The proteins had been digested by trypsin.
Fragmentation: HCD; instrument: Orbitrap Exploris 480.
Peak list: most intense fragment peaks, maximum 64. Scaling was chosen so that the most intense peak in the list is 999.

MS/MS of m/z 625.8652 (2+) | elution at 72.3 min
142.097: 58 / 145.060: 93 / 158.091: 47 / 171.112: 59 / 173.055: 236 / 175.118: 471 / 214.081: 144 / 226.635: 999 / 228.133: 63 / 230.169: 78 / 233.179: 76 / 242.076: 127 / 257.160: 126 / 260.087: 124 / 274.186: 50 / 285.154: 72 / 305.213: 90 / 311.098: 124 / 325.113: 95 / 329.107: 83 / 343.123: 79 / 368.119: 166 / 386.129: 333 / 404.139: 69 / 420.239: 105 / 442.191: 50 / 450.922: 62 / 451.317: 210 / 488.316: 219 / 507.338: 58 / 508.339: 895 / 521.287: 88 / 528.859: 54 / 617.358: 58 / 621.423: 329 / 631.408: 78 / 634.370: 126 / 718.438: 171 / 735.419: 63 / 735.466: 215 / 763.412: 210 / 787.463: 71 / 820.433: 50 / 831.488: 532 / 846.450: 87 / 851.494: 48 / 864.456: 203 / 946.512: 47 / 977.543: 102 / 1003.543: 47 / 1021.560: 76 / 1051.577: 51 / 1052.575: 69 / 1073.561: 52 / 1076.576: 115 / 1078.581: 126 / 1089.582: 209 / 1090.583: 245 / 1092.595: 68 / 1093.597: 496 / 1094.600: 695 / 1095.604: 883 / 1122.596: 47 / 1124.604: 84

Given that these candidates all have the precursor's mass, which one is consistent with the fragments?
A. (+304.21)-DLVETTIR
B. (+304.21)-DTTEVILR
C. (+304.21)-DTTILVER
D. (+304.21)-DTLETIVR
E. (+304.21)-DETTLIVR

D, sequence (+304.21)-DTLETIVR. Matched ions (b and y): 5 for A, 5 for B, 6 for C, 11 for D and 7 for E.

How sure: almost certain
Labelled peaks: 158.091 -> y1-NH3+; 175.118 -> y1+; 257.160 -> y2-NH3+; 274.186 -> y2+; 305.213 -> whole tag; 420.239 -> b1+; 488.316 -> y4+; 521.287 -> b2+; 617.358 -> y5+; 634.370 -> b3+; 735.419 -> a4+; 763.412 -> b4+; 831.488 -> y7+; 846.450 -> b5-H2O+; 864.456 -> b5+; 977.543 -> b6+